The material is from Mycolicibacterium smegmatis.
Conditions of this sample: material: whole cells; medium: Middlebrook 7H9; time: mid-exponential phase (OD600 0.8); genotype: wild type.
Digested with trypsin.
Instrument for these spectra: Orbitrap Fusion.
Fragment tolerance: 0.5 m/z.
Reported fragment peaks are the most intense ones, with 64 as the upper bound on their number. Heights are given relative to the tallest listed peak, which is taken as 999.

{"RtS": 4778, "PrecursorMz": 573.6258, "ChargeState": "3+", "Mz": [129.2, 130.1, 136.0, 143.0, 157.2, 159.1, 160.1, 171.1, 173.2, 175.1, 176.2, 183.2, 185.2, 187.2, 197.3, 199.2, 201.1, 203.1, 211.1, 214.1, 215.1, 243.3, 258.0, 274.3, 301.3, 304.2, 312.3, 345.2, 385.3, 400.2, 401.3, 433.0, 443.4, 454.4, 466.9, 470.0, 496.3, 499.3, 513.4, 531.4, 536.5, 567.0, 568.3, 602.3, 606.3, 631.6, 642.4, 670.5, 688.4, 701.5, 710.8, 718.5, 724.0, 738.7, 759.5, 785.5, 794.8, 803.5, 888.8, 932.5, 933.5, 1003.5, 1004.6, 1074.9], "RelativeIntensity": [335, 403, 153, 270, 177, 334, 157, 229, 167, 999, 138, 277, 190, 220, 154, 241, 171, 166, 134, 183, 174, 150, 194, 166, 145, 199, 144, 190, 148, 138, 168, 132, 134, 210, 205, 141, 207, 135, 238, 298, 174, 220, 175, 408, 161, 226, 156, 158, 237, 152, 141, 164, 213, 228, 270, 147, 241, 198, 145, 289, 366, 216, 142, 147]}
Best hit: MAAAIESIEKELEER - 99%
Mods: none; Chemical formula: C72H123N19O27S; Mass error: -0.0 ppm; Matched intensity: 27%; Cleavages seen: 9 of 14; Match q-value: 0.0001; Protein match: UvrABC system protein B (uvrB, A0QYX0); Position in protein: 295-309
Peak annotations:
* 157.2 = y1-H2O
* 175.1 = y1
* 185.2 = b2-H2O
* 203.1 = b2
* 304.2 = y2
* 345.2 = b4
* 385.3 = b8-H2O²⁺
* 466.9 = y7²⁺
* 567.0 = y9²⁺
* 631.6 = y10²⁺
* 688.4 = y11²⁺
* 794.8 = y14²⁺
* 803.5 = y6
* 932.5 = y7